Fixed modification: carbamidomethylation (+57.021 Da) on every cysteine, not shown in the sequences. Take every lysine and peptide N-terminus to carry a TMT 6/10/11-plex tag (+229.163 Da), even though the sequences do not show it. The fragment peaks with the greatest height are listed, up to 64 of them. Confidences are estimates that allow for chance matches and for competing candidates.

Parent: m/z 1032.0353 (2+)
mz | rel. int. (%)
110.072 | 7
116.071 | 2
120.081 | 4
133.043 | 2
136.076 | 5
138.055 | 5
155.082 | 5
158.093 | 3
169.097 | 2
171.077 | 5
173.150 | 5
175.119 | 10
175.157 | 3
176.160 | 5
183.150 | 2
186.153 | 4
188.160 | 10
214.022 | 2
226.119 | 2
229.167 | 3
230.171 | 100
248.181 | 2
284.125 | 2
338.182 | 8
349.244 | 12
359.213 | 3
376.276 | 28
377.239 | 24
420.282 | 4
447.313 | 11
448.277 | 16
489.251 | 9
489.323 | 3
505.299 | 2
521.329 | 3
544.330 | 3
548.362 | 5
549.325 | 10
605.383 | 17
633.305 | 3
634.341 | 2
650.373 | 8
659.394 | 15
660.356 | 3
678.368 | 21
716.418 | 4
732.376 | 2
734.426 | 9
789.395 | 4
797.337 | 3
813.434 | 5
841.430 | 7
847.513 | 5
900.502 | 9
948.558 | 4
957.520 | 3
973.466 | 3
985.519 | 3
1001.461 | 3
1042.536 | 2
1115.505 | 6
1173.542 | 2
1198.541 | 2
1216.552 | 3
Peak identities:
  230.171 whole tag
  376.276 y1
  377.239 b1
  678.368 b4
  605.383 y4
  448.277 b2
  349.244 a1
  447.313 y2
  549.325 b3
  734.426 y5
  650.373 a4
  841.430 b5
  1115.505 b7
  136.076 immonium Y
  548.362 y3
  813.434 a5
  847.513 y6
  420.282 a2
  120.081 immonium F
  716.418 y5-H2O
  948.558 y7
  521.329 a3
  973.466 a6
  1001.461 b6
  1216.552 b8
  660.356 b4-H2O
  1198.541 b8-H2O
  133.043 immonium C(cam)
Top hit: FATEYCNTIEGTAK (confidence 99%)
Modifications: only the fixed ones
Theoretical neutral mass: 2062.0447 Da
Precursor mass error: +5.5 ppm
Intensity explained: 67%
Cleavages seen: 13 of 13
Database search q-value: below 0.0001
Source protein: Dynamin-1-like protein (Dnm1l, Q8K1M6)
Location: 340-353
Species: Mus musculus
Measured neutral mass: 2062.056 Da
Residues the ladder does not order: none

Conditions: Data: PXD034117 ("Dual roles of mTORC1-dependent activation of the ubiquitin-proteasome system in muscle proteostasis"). Sample source (organism): Mus musculus. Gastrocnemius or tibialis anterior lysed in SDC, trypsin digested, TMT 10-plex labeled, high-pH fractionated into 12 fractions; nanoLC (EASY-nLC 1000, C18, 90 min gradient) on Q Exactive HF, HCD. Conditions of this sample: material: skeletal muscle. The digest was prepared with trypsin. Data acquired on Q Exactive HF.